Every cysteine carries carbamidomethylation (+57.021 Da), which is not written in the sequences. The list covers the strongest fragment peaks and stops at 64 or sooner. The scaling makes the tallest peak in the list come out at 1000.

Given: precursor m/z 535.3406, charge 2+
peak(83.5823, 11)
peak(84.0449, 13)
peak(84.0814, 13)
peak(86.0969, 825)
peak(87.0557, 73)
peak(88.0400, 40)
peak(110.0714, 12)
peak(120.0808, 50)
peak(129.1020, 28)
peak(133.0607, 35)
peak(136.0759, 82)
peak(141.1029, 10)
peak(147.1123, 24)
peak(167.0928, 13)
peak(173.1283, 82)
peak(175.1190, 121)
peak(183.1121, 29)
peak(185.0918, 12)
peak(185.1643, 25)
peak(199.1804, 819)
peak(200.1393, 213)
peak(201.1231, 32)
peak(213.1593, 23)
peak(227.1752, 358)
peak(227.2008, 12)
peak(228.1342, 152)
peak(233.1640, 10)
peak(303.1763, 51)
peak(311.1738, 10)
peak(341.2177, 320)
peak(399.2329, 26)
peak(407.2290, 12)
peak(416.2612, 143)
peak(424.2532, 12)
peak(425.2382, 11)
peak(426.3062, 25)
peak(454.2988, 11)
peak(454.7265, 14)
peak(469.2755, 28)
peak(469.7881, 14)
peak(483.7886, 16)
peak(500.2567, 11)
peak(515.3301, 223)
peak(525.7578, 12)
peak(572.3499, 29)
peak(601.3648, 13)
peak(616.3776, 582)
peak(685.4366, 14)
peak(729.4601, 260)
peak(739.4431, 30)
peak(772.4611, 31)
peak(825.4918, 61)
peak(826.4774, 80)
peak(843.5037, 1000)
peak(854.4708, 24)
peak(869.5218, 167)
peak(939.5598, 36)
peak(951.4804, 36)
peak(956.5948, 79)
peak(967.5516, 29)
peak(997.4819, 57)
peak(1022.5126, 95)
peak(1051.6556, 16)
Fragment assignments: 84.0449 is Q-NH3 immonium | 86.0969 is L/I immonium | 87.0557 is N immonium | 173.1283 is internal TV-CO | 175.1190 is y(1)+ | 183.1121 is internal TV-H2O | 185.1643 is internal VL-CO | 199.1804 is a(2)+ | 200.1393 is internal LN-CO | 201.1231 is internal TV | 213.1593 is internal VL | 227.1752 is b(2)+ | 228.1342 is internal LN | 303.1763 is y(2)+ | 341.2177 is b(3)+ | 399.2329 is y(3)-NH3+ | 416.2612 is y(3)+ | 426.3062 is a(4)+ | 454.2988 is b(4)+ | 469.7881 is y(8)-H2O++ | 515.3301 is y(4)+ | 616.3776 is y(5)+ | 729.4601 is y(6)+ | 825.4918 is y(7)-H2O+ | 826.4774 is y(7)-NH3+ | 843.5037 is y(7)+ | 939.5598 is y(8)-NH3+ | 956.5948 is y(8)+
Call: LLNLTVLQR
Reliability: confident
Elemental formula: C48H88N14O13 | Theoretical neutral mass: 1068.6655 Da | Explained intensity: 85% | Backbone bonds with an ion: 8 of 8 | Measured neutral mass: 1068.667 Da

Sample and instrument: Organism of origin: Arabidopsis thaliana. Recorded for this sample: strain: Col-0; material: root; treatment: biotin 150 µM, 1 h; extract: streptavidin pull-down of biotinylated proteins. The peptides result from digestion with trypsin. Measurements were performed with Q Exactive HF as the instrument. These are deconvoluted peaks, so an ion of higher charge, the precursor included, can appear at its 1+ m/z.